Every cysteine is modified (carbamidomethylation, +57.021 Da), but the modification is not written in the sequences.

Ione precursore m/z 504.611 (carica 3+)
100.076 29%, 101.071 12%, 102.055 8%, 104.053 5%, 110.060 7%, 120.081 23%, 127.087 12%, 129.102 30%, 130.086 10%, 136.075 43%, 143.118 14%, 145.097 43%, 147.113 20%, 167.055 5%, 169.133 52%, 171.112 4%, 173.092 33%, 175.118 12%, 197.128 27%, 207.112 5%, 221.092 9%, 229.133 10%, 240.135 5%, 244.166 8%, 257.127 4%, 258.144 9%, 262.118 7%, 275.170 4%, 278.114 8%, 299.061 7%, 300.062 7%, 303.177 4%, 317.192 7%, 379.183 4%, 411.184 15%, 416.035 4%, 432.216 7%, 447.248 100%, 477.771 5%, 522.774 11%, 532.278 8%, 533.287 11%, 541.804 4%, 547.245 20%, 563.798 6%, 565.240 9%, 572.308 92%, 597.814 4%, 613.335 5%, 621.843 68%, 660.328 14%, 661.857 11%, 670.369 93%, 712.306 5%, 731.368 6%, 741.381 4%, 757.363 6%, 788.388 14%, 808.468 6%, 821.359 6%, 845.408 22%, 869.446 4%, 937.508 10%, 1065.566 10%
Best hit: ATPVVNRLEEQQK [99%]
Modified residues: none
Theoretical neutral mass: 1510.8104 Da
Explained intensity: 52%
Bond coverage: 6 of 12
Precursor neutral mass: 1510.811 Da
Order not shown by the fragments: A1-T2, N6-Q11
Peaks accounted for: 147.11 y1 +K | 275.17 y2 +Q | 522.77 y8++ | 572.31 y9++ +V | 621.84 y10++ +V | 670.37 y11++ +P | 447.25 y11+++ | 173.09 b2 +AT | 129.10 y1-H2O | 130.09 y1-NH3 | 258.14 y2-NH3 | 563.80 y9-NH3++ | 613.34 y10-NH3++ | 661.86 y11-NH3++ | 145.10 a2 | 101.07 imm(Q) | 102.06 imm(E)

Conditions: Sample organism: Marchantia polymorpha. Sample details: run type: fraction series; material: thallus with rhizoids; pooled conditions: Tak-1, Tak-2, Mpfer-1, Mpmri-1; extract: strong cation exchange fractionation; fraction: SCX fraction 7. The protease used was trypsin. Note that the data were acquired on Q Exactive Plus with HCD fragmentation.